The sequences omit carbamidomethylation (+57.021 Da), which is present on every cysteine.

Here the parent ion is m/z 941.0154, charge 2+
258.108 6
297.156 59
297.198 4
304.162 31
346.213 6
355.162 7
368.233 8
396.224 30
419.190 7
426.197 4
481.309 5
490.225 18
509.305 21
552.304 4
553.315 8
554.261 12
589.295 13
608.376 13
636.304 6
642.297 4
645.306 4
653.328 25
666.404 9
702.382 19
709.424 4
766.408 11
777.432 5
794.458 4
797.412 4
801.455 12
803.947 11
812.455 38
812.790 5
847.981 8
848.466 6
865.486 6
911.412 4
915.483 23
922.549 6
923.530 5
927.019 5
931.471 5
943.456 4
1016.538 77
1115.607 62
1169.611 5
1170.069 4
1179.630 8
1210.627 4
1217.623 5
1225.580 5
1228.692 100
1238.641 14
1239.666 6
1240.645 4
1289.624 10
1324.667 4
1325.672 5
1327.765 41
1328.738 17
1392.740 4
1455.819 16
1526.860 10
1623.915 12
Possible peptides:
- DAAPAQVLVTNVLVADER - 0.90
Calculated mass: 1880.0003 Da | Backbone bonds with an ion: 15 of 17 | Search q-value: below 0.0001 | From protein: TPR domain protein (MXAN_1948, Q1DAY7) | Protein's organism: Myxococcus xanthus
Explained peaks:
258.108 6 b3
297.156 59 int. PAQ
297.198 4 ?
304.162 31 y2
346.213 6 ?
355.162 7 b4
368.233 8 ?
396.224 30 int. PAQV
419.190 7 y3
426.197 4 b5
481.309 5 ?
490.225 18 y4
509.305 21 ?
552.304 4 ?
553.315 8 ?
554.261 12 b6
589.295 13 y5
608.376 13 int. PAQVLV
636.304 6 b7-NH3
642.297 4 ?
645.306 4 ?
653.328 25 b7
666.404 9 ?
702.382 19 y6
709.424 4 ?
766.408 11 b8
777.432 5 ?
794.458 4 ?
797.412 4 ?
801.455 12 y7
803.947 11 y15-NH3^2
812.455 38 y15^2
812.790 5 ?
847.981 8 y16^2
848.466 6 b9-NH3
865.486 6 b9
911.412 4 ?
915.483 23 y8
922.549 6 ?
923.530 5 ?
927.019 5 ?
931.471 5 ?
943.456 4 ?
1016.538 77 y9
1115.607 62 y10
1169.611 5 ?
1170.069 4 ?
1179.630 8 b12
1210.627 4 ?
1217.623 5 ?
1225.580 5 ?
1228.692 100 y11
1238.641 14 ?
1239.666 6 ?
1240.645 4 ?
1289.624 10 ?
1324.667 4 ?
1325.672 5 ?
1327.765 41 y12
1328.738 17 ?
1392.740 4 ?
1455.819 16 y13
1526.860 10 y14
1623.915 12 y15

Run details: Species sampled: Myxococcus xanthus DK 1622. Enzyme: trypsin. Note that the data were acquired on Orbitrap Exploris 480 with HCD fragmentation.